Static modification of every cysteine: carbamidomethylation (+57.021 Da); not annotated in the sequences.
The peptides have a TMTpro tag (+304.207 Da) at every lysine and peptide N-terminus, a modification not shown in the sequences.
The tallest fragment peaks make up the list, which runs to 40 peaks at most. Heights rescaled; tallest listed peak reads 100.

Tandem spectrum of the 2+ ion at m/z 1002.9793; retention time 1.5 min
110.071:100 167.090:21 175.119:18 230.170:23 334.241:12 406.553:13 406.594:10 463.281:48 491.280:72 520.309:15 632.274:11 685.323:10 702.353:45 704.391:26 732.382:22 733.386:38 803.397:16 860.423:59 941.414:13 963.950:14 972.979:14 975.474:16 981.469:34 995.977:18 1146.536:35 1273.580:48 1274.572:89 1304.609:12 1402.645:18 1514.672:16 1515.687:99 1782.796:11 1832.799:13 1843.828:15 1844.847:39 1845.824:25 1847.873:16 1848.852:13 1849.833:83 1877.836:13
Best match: GEP[Oxidation]GAP[Oxidation]GENGTP[Oxidation]GQTGAR (toss-up)
Peaks accounted for: 175.119 (y1); 334.241 (a1); 463.281 (a2); 491.280 (b2); 685.323 (y7-NH3); 702.353 (y7); 704.391 (a5); 732.382 (b5); 803.397 (y8); 860.423 (y9); 1273.580 (y13); 1514.672 (y16)

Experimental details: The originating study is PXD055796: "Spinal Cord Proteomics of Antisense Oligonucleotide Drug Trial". Biological source: Homo sapiens. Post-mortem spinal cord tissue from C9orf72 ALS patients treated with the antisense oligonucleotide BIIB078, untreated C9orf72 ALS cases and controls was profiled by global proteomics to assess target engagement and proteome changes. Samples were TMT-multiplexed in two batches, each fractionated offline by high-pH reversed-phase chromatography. The sample: run type: fraction series; material: spinal cord tissue; extract: high-pH reversed-phase peptide fraction; fraction: 24. Enzymatic digestion was performed using trypsin. Setup: Orbitrap Astral, HCD.